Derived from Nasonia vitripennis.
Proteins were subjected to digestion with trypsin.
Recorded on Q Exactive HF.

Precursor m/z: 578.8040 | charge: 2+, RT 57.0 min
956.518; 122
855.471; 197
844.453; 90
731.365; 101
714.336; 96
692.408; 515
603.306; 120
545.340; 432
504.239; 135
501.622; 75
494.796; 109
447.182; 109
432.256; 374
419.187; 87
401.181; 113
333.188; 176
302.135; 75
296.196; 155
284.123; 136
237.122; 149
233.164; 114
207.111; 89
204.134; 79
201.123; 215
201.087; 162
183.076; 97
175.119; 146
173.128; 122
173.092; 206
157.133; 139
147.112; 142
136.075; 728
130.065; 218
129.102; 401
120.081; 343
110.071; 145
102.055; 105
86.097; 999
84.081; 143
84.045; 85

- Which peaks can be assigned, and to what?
  84.045  imm(E-18)
86.097  imm(L/I)
102.055  a1
120.081  imm(F)
136.075  imm(Y)
173.092  a2
175.119  y1
183.076  b2-18
201.087  b2
284.123  b3-18
302.135  b3
333.188  y3
432.256  y4
545.340  y5
692.408  y6
855.471  y7
956.518  y8

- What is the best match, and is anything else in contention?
  EATYFIVASR
Posterior probability: 0.99
Other candidates: n/a
Probably co-isolated: LSLLQVGQDGK/2 at m/z 579.33, with y1 147.112, b2 201.123, y2 204.134, y5 504.239, y6 603.306, y7 731.365, y8 844.453